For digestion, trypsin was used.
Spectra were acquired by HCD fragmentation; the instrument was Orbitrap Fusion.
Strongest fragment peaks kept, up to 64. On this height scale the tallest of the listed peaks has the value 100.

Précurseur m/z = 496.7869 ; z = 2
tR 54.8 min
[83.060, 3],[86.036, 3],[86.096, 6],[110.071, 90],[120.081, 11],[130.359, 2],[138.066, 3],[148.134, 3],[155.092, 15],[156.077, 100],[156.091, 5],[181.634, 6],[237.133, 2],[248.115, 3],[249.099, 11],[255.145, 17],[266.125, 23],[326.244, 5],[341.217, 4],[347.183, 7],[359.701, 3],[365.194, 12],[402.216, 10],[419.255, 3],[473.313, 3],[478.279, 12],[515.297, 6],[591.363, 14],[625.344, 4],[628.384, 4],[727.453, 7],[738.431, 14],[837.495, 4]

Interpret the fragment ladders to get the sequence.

The precursor ion (m/z 496.7869, charge 2+) has a neutral mass of 991.559 Da.

The y series is read from the C-terminus and starts from water plus a proton (19.018):
y1 156.077: +137.059 = H
y2 255.145: +99.068 = V
y3 402.216: +147.071 = F
y4 515.297: +113.081 = L/I
y5 628.384: +113.087 = L/I
y6 727.453: +99.069 = V
Mass difference, last y ion to MH+: 265.11 = a gap that could be H + Q

b ladder, read from the N-terminal end, beginning with a proton (1.007):
b2 266.125: +265.118 = a gap that could be H + Q
b3 365.194: +99.069 = V
b4 478.279: +113.085 = L/I
b5 591.363: +113.084 = L/I
b6 738.431: +147.068 = F
b7 837.495: +99.064 = V
Taking water and the last b ion from MH+ leaves 137.06 = H

Sequence with mass gaps: {265.118}VLLFVH. Each L may be isoleucine.

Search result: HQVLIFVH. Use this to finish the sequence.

265.118 = HQ (calculated 265.117)
Its calculated mass is 991.560 Da, and the precursor gives 991.559.

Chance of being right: 99%
Peak labels: 156.077 [y1], 255.145 [y2], 402.216 [y3], 515.297 [y4], 628.384 [y5], 727.453 [y6], 266.125 [b2], 365.194 [b3], 478.279 [b4], 591.363 [b5], 738.431 [b6], 837.495 [b7], 419.255 [b7++], 138.066 [y1-H2O], 237.133 [y2-H2O], 248.115 [b2-H2O], 249.099 [b2-NH3], 347.183 [b3-H2O], 326.244 [internal VLI], 341.217 [internal QVL], 473.313 [internal VLIF], 86.096 [L/I immonium], 110.071 [H immonium], 120.081 [F immonium]